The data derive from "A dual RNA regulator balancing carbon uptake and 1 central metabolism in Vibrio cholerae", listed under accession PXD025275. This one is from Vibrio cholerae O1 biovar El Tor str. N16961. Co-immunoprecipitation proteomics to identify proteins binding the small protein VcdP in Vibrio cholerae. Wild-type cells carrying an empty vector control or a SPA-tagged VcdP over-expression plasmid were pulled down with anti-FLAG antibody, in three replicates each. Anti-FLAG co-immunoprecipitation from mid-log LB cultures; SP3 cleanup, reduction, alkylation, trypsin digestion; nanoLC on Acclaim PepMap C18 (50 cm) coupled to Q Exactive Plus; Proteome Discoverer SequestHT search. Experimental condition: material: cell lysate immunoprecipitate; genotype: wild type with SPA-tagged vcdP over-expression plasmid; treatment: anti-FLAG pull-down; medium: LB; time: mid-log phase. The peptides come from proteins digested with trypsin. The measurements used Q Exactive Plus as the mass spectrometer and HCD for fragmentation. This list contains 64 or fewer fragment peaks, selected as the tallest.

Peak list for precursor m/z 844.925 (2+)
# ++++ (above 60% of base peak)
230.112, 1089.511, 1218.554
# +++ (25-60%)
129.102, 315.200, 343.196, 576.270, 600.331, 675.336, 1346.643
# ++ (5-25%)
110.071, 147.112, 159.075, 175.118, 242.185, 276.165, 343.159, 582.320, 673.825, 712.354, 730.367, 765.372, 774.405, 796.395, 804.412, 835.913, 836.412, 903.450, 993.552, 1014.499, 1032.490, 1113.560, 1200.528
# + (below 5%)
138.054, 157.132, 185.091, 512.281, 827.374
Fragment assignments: y11 1218.554; y10 1089.511; b3 230.112; y12 1346.643; y5 576.270; a4 315.200; b4 343.196; y6 675.336; b6 600.331; y8 903.450; y12++ 673.825; b6-H2O 582.320; y7 774.405; y9 1032.490; y1 175.118; y13++ 730.367; y2 276.165; precursor-NH3++ 836.412; b10 1014.499; internal IK 242.185; b2 159.075; precursor-H2O++ 835.913; b11 1113.560
Shortlist:
- TGAIKEGEEVVGNETR | very strong
Modifications: none | Elemental formula: C69H117N21O28 | Calculated mass: 1687.8377 Da | Matched intensity: 80% | Bond coverage: 12 of 15 | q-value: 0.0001 | Protein match: Protein RecA (recA, P45383) | Location: 227-242 | Neutral mass: 1687.835 Da | Residues whose order the peaks leave open: T1-G2, G12-E14